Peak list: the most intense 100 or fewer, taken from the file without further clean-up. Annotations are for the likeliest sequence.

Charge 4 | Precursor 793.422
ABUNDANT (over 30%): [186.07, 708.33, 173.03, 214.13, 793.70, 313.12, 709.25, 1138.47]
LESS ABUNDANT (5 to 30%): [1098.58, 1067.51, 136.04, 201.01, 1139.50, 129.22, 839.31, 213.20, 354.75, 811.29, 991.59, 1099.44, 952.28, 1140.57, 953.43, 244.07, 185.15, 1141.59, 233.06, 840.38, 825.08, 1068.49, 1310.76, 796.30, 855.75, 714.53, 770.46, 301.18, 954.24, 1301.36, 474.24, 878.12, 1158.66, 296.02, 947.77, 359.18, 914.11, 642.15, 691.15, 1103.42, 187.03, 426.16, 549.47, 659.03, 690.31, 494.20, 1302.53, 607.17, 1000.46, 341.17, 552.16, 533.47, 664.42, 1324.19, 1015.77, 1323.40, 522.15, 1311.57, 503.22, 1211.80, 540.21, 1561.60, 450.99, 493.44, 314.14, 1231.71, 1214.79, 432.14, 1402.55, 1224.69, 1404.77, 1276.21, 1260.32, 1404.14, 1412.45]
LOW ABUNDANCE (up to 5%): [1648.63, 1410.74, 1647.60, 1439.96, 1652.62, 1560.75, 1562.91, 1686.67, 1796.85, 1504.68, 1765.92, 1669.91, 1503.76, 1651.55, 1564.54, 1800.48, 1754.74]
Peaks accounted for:
136.04 → immonium Y
186.07 → a2
214.13 → b2
296.02 → b3-NH3
313.12 → b3
341.17 → y3-H2O
354.75 → y6++
359.18 → y3
426.16 → b4
474.24 → y4
690.31 → y6-H2O
708.33 → y6
709.25 → y6 M+1
796.30 → b8
839.31 → y7
952.28 → y8
1067.51 → y9
1068.49 → y9 M+1
1138.47 → y10
1139.50 → y10 M+1
1402.55 → y12
1410.74 → b13
1503.76 → y13
1504.68 → y13 M+1
1560.75 → y14
1647.60 → y15
1648.63 → y15 M+1
Match: NVVIVDGVRTPFLLSGTTYADLMPHDLAR
Probability: 99%
Calculated monoisotopic mass: 3169.6594 Da
Cleavages seen: 16 of 28
Measured neutral mass: 3169.659 Da

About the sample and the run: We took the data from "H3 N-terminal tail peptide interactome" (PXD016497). organism=Xenopus laevis. Cleaved with trypsin. Spectra from Orbitrap Fusion, fragmentation method HCD. MS2 resolution: low (0.5 m/z tolerance).